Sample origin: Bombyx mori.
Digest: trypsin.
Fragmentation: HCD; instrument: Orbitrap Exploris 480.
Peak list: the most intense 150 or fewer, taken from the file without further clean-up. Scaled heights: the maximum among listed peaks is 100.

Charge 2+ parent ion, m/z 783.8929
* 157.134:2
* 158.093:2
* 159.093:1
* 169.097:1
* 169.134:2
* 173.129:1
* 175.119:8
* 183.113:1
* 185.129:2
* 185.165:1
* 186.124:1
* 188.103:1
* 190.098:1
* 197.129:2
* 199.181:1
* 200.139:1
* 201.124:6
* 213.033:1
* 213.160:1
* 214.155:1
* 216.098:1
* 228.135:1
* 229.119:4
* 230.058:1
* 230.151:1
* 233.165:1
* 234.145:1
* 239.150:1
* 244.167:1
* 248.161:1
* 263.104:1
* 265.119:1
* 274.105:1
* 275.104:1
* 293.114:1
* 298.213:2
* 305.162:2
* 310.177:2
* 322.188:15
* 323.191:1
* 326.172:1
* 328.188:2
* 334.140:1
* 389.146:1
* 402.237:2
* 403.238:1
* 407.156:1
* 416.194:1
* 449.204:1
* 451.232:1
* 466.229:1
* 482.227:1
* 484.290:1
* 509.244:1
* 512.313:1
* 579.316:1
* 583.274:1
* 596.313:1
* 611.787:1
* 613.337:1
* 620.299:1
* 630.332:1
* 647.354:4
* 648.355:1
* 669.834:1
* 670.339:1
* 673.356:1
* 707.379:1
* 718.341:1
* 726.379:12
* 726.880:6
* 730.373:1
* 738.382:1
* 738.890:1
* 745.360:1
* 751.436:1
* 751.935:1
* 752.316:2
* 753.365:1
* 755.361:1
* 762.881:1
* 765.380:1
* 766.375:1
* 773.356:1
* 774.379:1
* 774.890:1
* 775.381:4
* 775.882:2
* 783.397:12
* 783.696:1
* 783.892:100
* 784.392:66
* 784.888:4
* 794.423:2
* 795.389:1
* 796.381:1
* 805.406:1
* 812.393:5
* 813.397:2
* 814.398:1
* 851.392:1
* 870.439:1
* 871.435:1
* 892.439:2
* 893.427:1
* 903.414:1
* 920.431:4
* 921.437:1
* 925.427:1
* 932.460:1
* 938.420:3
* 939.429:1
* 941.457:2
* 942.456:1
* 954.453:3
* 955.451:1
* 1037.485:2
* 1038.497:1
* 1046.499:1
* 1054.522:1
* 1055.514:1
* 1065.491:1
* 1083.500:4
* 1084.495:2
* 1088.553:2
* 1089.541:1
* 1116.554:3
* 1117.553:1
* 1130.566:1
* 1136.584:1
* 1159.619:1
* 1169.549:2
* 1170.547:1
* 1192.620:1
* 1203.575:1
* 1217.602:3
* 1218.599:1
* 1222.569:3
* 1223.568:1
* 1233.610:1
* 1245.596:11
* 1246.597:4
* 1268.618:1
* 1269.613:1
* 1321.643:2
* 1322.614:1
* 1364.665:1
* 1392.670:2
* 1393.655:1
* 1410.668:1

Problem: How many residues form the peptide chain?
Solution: Residue count: 12.

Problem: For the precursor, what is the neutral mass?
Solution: With 1.00728 as the proton mass, (m/z − 1.00728) × 2 = 1565.771 Da.

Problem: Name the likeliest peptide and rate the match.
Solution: DIVREC[Carbamidomethyl]FPVEFR
P(correct): 0.99

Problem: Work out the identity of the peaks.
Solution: [(783.89, "prec++"), (784.39, "prec++ M+1"), (322.19, "y2"), (726.38, "y11++"), (1245.60, "b10"), (175.12, "y1"), (201.12, "a2"), (726.88, "y11++ M+1"), (1083.50, "y8"), (784.89, "prec++ M+2"), (1246.60, "b10 M+1"), (775.38, "prec-NH3++"), (229.12, "b2"), (647.35, "y5"), (920.43, "b7"), (1222.57, "y9-NH3"), (1217.60, "a10"), (954.45, "y7"), (1116.55, "b9"), (775.88, "prec-NH3++ M+1"), (794.42, "y6"), (197.13, "internal PV"), (158.09, "y1-NH3"), (305.16, "y2-NH3"), (1088.55, "a9"), (169.13, "internal PV-CO"), (328.19, "b3"), (1084.50, "y8 M+1"), (310.18, "b3-H2O"), (892.44, "a7"), (1392.67, "b11"), (1321.64, "y10-NH3"), (323.19, "y2 M+1"), (1218.60, "a10 M+1"), (921.44, "b7 M+1"), (185.17, "internal IV-CO"), (774.89, "prec-H2O++"), (955.45, "y7 M+1"), (1223.57, "y9-NH3 M+1"), (611.79, "y9-NH3++"), (484.29, "b4"), (1117.55, "b9 M+1"), (613.34, "b5"), (630.33, "y5-NH3"), (509.24, "b8++"), (669.83, "y10++"), (1364.67, "a11"), (326.17, "internal PVE"), (451.23, "y3"), (648.36, "y5 M+1"), (1065.49, "y8-H2O"), (213.16, "internal IV"), (670.34, "y10++ M+1"), (620.30, "y9++")]

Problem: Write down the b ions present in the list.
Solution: b2, b3, b4, b5, b7, b8, b9, b10 and b11.

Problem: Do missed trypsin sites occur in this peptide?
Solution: 1, after R4.

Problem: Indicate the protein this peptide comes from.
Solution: 30K protein 3 (H9B436), residues 88 to 99.